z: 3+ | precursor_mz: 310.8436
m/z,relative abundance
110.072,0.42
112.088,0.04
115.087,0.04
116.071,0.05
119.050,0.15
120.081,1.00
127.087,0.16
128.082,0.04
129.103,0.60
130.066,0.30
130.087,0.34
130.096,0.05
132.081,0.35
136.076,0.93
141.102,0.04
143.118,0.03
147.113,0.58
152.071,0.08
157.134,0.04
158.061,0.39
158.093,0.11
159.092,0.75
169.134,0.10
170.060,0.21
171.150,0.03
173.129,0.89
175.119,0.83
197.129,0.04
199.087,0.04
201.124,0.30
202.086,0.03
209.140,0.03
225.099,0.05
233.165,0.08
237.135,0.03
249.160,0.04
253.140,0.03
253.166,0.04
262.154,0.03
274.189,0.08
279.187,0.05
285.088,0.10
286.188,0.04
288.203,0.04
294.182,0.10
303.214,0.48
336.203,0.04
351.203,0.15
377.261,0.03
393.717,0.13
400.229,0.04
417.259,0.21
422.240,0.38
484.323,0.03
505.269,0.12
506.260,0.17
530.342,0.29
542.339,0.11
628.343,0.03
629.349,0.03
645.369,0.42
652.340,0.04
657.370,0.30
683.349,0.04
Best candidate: VWDLNKR - 0.99
Precursor mass error: +0.7 ppm
Bond coverage: 5 of 6
Taxon: Neurospora crassa
Precursor neutral mass: 929.509 Da
Annotation:
| m/z | ion |
|---|---|
| 175.12 | y(1)+ |
| 303.21 | y(2)+ |
| 417.26 | y(3)+ |
| 530.34 | y(4)+ |
| 645.37 | y(5)+ |
| 158.09 | y(1)-NH3+ |
| 286.19 | y(2)-NH3+ |
| 400.23 | y(3)-NH3+ |
| 628.34 | y(5)-NH3+ |
| 112.09 | immonium R-NH3 |
| 159.09 | immonium W |

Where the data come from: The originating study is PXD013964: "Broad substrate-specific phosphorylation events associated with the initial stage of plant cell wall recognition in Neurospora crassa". Species of origin: Neurospora crassa. Conditions of this sample: strain: FGSC 2489; genotype: wild type; medium: Vogel's salts, pre-grown on 2% sucrose; treatment: D-galacturonic acid + L-rhamnose; dose: 1 mM each; time: 2 minute. Proteins were proteolysed with trypsin. Instrument of acquisition: Q Exactive.